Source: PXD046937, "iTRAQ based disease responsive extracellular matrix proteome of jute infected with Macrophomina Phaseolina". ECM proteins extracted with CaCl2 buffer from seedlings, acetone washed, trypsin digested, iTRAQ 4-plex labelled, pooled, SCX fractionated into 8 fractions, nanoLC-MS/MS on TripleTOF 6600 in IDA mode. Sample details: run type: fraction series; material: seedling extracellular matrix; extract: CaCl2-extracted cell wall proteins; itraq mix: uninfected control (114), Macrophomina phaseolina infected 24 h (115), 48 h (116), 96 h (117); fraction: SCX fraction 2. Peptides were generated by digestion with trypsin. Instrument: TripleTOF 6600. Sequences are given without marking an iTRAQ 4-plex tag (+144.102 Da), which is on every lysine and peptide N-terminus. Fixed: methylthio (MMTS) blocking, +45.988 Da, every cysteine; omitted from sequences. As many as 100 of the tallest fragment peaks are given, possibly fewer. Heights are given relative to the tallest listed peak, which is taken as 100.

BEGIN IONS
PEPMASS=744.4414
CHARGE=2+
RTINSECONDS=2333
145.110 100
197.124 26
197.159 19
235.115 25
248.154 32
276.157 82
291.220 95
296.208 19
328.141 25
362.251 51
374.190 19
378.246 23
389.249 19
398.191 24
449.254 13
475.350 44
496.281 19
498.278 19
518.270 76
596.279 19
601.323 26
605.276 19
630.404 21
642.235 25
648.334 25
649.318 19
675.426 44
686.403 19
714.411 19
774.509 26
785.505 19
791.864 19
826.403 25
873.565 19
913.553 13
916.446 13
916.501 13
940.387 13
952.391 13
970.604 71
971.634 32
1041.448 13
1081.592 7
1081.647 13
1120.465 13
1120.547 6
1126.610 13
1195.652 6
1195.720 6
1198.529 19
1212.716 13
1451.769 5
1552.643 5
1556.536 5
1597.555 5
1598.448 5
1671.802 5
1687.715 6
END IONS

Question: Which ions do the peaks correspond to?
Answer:
- y1, 291.220
- y2, 362.251
- y5, 675.426
- y7, 873.565
- y8, 970.604
- y10, 1212.716
- b3, 518.270
- b5, 714.411
- b9, 1126.610
- y9-H2O, 1081.647
- y10-NH3, 1195.720
- a1, 248.154
- a5, 686.403
- whole tag, 145.110

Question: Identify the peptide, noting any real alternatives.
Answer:
* MIEPVVAELAK, 99%

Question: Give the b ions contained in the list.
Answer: b3, b5 and b9.

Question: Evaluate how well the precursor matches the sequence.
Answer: Error +0.7 ppm vs. calculated m/z 744.4409.